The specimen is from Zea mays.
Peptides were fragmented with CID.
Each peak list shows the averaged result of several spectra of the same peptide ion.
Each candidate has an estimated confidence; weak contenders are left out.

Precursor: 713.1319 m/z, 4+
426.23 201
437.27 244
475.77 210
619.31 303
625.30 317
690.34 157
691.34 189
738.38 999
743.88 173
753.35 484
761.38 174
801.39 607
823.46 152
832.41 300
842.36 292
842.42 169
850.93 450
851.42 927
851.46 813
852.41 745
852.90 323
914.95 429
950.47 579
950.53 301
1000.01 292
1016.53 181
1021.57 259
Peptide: LHYPNLLVAQVDAVYHAIAAANTAASR - 99%
Molecular formula: C128H201N37O37; Monoisotopic mass: 2848.4984 Da; Share of listed intensity explained: 69%; Backbone bonds with an ion: 13 of 26; Order not shown by the fragments: L1-N5, A13-H16, A17-I18, N22-R27
Annotation: b7(2+) at 426.23, b8(2+) at 475.77, y6 at 619.31, b5 at 625.30, y7 at 690.34, b6 at 738.38, y15(2+) at 743.88, y8 at 761.38, y16(2+) at 801.39, a7 at 823.46, y9 at 832.41, y17-NH3(2+) at 842.42, y17(2+) at 850.93, b7 at 851.46, y18(2+) at 914.95, y19(2+) at 950.47, b8 at 950.53, y20(2+) at 1000.01, y11 at 1016.53, b9 at 1021.57